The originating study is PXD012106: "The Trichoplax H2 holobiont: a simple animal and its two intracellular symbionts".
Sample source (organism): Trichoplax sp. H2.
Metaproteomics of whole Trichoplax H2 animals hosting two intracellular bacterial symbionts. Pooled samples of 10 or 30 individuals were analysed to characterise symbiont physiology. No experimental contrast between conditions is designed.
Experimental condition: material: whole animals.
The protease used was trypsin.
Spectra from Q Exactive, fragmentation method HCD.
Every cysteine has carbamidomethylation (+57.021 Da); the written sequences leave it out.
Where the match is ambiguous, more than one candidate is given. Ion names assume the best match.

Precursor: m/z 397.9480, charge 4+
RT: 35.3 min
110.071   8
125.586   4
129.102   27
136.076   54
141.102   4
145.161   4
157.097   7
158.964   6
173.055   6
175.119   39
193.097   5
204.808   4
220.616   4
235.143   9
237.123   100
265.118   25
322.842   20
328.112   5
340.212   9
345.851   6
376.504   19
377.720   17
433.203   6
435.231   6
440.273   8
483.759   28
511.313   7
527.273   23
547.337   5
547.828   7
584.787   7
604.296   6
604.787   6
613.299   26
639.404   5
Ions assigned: 175.119 y1; 440.273 y3; 511.313 y4; 639.404 y5; 377.720 y6++; 435.231 y7++; 483.759 y8++; 322.842 y8+++; 527.273 y9++; 584.787 y10++; 613.299 y11++; 265.118 b2; 604.296 y11-H2O++; 604.787 y11-NH3++; 237.123 a2; 129.102 int(VG-CO); 157.097 int(VG); 173.055 int(GD); 328.112 int(PDD); 110.071 imm. H; 136.076 imm. Y
ID: TYVGDSPDDKAHKR
Estimated confidence: 99%
Modified residues: none
Molecular formula: C67H105N21O24
Mass error: -0.8 ppm
Explained intensity: 82%
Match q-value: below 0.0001
Measured neutral mass: 1587.763 Da
Order not shown by the fragments: T1-Y2, H12-K13